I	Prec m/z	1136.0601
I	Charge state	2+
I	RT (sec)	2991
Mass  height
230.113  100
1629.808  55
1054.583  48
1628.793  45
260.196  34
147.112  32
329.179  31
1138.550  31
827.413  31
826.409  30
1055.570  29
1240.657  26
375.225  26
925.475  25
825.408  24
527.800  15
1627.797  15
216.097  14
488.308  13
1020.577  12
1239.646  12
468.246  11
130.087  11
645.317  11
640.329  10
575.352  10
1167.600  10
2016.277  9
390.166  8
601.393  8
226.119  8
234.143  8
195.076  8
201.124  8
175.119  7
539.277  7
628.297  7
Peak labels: 147.112 [y1] | 234.143 [y2] | 468.246 [y4] | 539.277 [y5] | 640.329 [y6] | 825.408 [y8] | 230.113 [b2] | 329.179 [b3] | 645.317 [b6] | 130.087 [y1-17] | 628.297 [b6-17] | 390.166 [int. PYE]
Top hit: TQVTNTPYEALEVGQTASFSK - 90%
Modifications: none | Molecular formula: C99H155N25O36 | Error: -0.4 ppm | Bonds covered: 9 of 20 | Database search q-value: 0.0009

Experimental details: The peptides come from proteins digested with trypsin. Spectra from Q Exactive Plus, fragmentation method HCD.